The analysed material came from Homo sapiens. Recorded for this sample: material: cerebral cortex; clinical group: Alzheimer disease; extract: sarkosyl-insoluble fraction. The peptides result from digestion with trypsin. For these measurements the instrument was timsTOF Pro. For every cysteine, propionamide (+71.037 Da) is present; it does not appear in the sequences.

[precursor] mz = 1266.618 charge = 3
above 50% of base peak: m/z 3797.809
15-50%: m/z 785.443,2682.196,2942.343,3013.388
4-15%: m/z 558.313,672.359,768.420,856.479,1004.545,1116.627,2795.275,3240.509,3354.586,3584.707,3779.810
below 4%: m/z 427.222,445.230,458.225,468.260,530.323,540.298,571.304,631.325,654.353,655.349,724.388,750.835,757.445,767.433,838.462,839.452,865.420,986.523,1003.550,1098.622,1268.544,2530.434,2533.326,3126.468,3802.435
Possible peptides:
#1 TLTEINIAFLPYESQVYSLDSADSFQSFYSPHK, 90%
PTMs: none | Calculated monoisotopic mass: 3796.8148 Da | Intensity explained: 89% | Bonds covered: 11 of 32 | Precursor neutral mass: 3796.832 Da
Fragment assignments: 427.222 b4-H2O | 445.230 b4 | 458.225 TEIN internal | 468.260 y4 | 540.298 b5-H2O | 558.313 b5 | 631.325 y5 | 654.353 b6-H2O | 672.359 b6 | 750.835 y13++ | 757.445 a7 | 767.433 b7-H2O | 768.420 b7-NH3 | 785.443 b7 | 838.462 b8-H2O | 839.452 b8-NH3 | 856.479 b8 | 865.420 y7 | 986.523 b9-NH3 | 1003.550 b9 | 1098.622 b10-H2O | 1116.627 b10 | 2682.196 y23 | 2795.275 y24 | 2942.343 y25 | 3013.388 y26 | 3126.468 y27 | 3240.509 y28 | 3797.809 precursor